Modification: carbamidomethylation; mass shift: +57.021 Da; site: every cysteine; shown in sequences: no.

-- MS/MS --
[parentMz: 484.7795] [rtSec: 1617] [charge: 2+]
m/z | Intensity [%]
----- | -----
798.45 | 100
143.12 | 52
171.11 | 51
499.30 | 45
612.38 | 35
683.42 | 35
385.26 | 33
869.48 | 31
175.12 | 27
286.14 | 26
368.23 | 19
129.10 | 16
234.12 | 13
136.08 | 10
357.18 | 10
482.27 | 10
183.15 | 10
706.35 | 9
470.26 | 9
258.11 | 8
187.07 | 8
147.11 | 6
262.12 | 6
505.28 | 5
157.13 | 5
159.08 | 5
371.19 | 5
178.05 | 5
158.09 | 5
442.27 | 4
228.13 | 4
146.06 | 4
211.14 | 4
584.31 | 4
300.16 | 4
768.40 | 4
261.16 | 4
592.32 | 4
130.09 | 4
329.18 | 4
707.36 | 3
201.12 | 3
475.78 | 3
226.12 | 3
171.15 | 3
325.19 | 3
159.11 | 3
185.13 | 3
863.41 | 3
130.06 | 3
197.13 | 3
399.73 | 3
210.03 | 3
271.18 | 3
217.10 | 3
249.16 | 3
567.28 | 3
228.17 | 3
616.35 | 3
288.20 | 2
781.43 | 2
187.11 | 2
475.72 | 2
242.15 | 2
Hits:
* VADALNPIR 0.99
Modifications: none
Formula: C42H73N13O13
Calculated monoisotopic mass: 967.5451 Da
Mass error: -0.7 ppm
Share of listed intensity explained: 80%
Cleavages seen: 8 of 8
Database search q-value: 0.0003
Protein's organism: Dictyostelium discoideum
Residues whose order the peaks leave open: none
Marked peaks:
175.12  y1
288.20  y2
385.26  y3
499.30  y4
612.38  y5
683.42  y6
798.45  y7
399.73  y7(2+)
869.48  y8
171.11  b2
286.14  b3
357.18  b4
470.26  b5
584.31  b6
158.09  y1-NH3
271.18  y2-NH3
368.23  y3-NH3
482.27  y4-NH3
781.43  y7-NH3
143.12  a2
329.18  a4
442.27  a5
475.78  precursor-H2O(2+)
157.13  int AL-CO
159.08  int AD-CO
183.15  int PI-CO
185.13  int AL
187.07  int AD
211.14  int PI
228.13  int LN
258.11  int ADA
300.16  int DAL
325.19  int LNP
371.19  int ADAL

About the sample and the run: Sample origin: Dictyostelium discoideum. Recorded for this sample: strain: AX3; genotype: wild type; treatment: immunoprecipitation with anti-O-Ser-fucose antibody; extract: anti-FOS immunoprecipitate. Protease: trypsin. Peptides were fragmented with HCD and the spectra were recorded on Q Exactive Plus.